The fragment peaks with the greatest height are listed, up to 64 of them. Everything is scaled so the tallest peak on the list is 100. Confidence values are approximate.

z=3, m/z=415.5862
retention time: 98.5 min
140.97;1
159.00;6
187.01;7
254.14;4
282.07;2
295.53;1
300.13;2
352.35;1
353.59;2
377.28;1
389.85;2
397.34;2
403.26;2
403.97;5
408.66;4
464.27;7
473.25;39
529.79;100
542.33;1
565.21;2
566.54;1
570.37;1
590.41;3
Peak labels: {"590.41": "y5", "408.66": "y7²⁺", "473.25": "y8²⁺", "529.79": "y9²⁺", "187.01": "b2", "464.27": "y8-H2O²⁺", "282.07": "b3-H2O", "159.00": "a2"}
Best hit: DAIELIADK[+8.0142]IK[+8.0142], high, 99%
Mods: a heavy SILAC label on K9 and a heavy SILAC label on K11 | Formula: C43[13C]12H97N9[15N]4O18 | Calculated monoisotopic mass: 1243.7359 Da | Matched intensity: 85% | From protein: Uncharacterized protein (NWMN_1746, A0A0H3KHB9) | Organism: Staphylococcus aureus | Residues the ladder does not order: D1-A2, A7-K11

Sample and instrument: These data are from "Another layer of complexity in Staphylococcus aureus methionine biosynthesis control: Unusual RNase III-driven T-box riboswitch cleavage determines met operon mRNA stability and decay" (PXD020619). Sample: Staphylococcus aureus subsp. aureus str. Newman. Enzymatic digestion was performed using trypsin. Precursor fragmentation: CID. Fragment m/z values are accurate only to about 0.5.